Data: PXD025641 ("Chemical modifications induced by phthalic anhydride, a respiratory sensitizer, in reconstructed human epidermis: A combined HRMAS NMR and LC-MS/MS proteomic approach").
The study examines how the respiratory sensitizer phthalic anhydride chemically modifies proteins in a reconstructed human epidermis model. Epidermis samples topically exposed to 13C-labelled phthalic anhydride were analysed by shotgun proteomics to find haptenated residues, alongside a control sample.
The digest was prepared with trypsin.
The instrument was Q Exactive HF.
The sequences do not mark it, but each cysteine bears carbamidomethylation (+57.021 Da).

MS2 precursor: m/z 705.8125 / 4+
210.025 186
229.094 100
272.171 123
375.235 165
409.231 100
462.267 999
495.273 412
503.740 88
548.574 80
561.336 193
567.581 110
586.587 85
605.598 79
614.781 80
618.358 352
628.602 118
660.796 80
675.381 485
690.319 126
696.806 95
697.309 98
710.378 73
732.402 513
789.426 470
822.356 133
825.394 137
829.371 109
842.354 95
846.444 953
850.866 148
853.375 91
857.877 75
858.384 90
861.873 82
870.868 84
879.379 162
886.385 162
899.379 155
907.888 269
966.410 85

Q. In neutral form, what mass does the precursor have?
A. Evaluating 4 × (m/z − 1.00728) gives 2819.221 Da.

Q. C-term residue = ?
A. Arginine, written R.

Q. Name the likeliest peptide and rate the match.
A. YSSSKHYSSSR(+0.98)SGGGGGGGGCGGGGGVSSLR
Reliability: 0.85

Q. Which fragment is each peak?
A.
- int GGGG, 229.094
- y3, 375.235
- y4, 462.267
- y11(2+), 503.740
- b17(3+), 548.574
- y5, 561.336
- b18(3+), 567.581
- b19(3+), 586.587
- b20(3+), 605.598
- y6, 618.358
- y7, 675.381
- b6, 690.319
- y8, 732.402
- y9, 789.426
- b17(2+), 822.356
- b18-NH3(2+), 842.354
- y10, 846.444
- b18(2+), 850.866
- b19-NH3(2+), 870.868
- b19(2+), 879.379
- b20-NH3(2+), 899.379
- b20(2+), 907.888